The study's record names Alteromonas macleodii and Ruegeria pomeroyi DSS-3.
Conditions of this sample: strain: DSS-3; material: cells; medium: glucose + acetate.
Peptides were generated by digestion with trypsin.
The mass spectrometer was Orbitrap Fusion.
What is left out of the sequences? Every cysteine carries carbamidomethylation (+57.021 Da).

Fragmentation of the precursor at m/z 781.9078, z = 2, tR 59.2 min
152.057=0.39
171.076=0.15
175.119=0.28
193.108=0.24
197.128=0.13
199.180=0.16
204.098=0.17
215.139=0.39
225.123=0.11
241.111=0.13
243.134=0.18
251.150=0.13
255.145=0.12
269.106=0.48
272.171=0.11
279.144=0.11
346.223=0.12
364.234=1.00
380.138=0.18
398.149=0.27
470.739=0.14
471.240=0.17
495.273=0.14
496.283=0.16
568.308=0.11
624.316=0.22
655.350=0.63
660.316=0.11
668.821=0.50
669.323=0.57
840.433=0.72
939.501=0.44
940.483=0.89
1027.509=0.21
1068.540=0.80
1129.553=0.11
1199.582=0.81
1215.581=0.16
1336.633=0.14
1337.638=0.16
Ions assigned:
- b3+, 364.23
- y12+, 1199.58
- y11+, 1068.54
- y9+, 840.43
- y7+, 655.35
- y13++ isotope, 669.32
- y13++, 668.82
- internal-HM, 269.11
- y10+, 939.50
- y1+, 175.12
- internal-HME, 398.15
- b5+, 624.32
- internal-HME-H2O, 380.14
- y13+ isotope, 1337.64
- a2+, 199.18
- y13+, 1336.63
- b4+, 495.27
- internal-IH, 251.15
- internal-HM-CO, 241.11
- b3-H2O+, 346.22
- y2-NH3+, 255.15
- y2+, 272.17
- y13-NH3++, 660.32
Sequence: IIHMEVGQPGTGAPR
Posterior probability: 99%
Modifications: none
Molecular formula: C67H111N21O20S
Theoretical neutral mass: 1561.8035 Da
Explained intensity: 68%
Backbone bonds with an ion: 8 of 14
Observed mass: 1561.801 Da
Residues whose order the peaks leave open: G7-Q8, P9-A13